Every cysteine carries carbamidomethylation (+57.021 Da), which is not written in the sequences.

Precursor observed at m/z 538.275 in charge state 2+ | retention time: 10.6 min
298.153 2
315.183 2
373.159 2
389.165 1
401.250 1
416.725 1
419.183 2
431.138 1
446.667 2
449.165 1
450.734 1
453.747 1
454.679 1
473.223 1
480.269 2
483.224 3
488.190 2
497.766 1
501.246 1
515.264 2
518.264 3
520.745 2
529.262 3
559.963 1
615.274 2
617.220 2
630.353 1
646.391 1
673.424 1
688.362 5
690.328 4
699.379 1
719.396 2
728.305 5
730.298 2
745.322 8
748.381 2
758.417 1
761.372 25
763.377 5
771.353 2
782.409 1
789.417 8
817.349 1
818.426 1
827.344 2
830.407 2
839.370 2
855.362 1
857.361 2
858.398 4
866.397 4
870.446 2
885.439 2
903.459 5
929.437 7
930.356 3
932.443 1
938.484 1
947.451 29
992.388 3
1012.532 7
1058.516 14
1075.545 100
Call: KWADEDIAK
Probability correct: 0.99
Molecular formula: C48H74N12O16; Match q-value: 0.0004; Precursor neutral mass: 1074.535 Da
Annotated peaks:
  298.153 b2-NH3
  315.183 b2
  373.159 b6++
  431.138 internal ADED
  501.246 b4
  529.262 prec-H2O++
  690.328 y6
  745.322 b6
  761.372 y7
  830.407 a7
  858.398 b7
  929.437 b8
  947.451 y8
  1075.545 prec

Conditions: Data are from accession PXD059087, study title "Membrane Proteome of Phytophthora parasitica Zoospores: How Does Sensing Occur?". The sample was obtained from Phytophthora nicotianae. Recorded for this sample: material: zoospore flagella membrane fraction; time: zoospore stage; medium: V8 liquid medium, then 2% water agar for 7 days, zoospores released in water; extract: membrane-enriched (Mem-PER), SDS-PAGE gel band in-gel tryptic digest. Enzyme used for proteolysis: trypsin. Spectrometer: timsTOF Pro.